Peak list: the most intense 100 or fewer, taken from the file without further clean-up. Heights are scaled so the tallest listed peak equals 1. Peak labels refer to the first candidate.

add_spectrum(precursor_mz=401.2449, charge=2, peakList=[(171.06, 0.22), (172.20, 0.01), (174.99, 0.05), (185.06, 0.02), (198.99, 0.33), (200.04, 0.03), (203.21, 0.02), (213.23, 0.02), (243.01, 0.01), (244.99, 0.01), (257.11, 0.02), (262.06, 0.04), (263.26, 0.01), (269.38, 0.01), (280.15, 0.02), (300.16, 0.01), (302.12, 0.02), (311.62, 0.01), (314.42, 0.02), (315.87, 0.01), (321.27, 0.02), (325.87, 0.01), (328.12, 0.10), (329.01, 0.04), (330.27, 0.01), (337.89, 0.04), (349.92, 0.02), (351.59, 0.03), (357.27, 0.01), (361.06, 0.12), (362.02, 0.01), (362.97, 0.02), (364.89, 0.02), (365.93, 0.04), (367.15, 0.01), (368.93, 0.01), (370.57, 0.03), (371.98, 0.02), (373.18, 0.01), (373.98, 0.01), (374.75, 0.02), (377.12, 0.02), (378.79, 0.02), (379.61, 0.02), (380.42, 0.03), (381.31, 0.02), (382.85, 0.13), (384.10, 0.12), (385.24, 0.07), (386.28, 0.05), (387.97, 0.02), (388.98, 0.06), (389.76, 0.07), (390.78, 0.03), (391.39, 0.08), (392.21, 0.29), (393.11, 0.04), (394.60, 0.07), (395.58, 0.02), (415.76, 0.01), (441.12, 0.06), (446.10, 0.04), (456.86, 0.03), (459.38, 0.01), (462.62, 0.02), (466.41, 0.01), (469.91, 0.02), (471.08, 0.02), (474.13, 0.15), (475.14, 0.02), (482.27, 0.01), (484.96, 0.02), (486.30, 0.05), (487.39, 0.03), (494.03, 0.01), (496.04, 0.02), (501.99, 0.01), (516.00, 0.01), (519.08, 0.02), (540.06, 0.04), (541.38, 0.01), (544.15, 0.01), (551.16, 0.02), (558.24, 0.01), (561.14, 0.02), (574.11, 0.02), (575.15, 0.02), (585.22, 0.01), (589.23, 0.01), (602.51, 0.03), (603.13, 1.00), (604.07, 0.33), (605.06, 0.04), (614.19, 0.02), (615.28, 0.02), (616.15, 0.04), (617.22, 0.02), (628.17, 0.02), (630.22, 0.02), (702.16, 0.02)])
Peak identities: y1 at 174.99, y2 at 262.06, y3 at 361.06, y4 at 474.13, y5 at 603.13, b2 at 198.99, b3 at 328.12, b4 at 441.12, a2 at 171.06, precursor-H2O(2+) at 392.21, y3 13C at 362.02, y4 13C at 475.14, y5 13C at 604.07
Putative peptide: VVEIVSR, 99%
PTMs: none | Chemical formula: C35H64N10O11 | Monoisotopic mass: 800.4756 Da | Precursor mass error: -0.4 ppm | Cleavages seen: 5 of 6 | From protein: NAD(P)-binding domain-containing protein (KP509_19G005700, A0A8T2SLL4) | Species: Ceratopteris richardii | Precursor neutral mass: 800.475 Da

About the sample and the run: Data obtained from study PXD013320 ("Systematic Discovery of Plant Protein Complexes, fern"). Organism of origin: Ceratopteris richardii. Experimental condition: run type: fraction series; material: frond extract; extract: native extract, size exclusion chromatography. The digest was prepared with trypsin. Mass spectrometer: Orbitrap Fusion. Fragment tolerance: 0.5 m/z.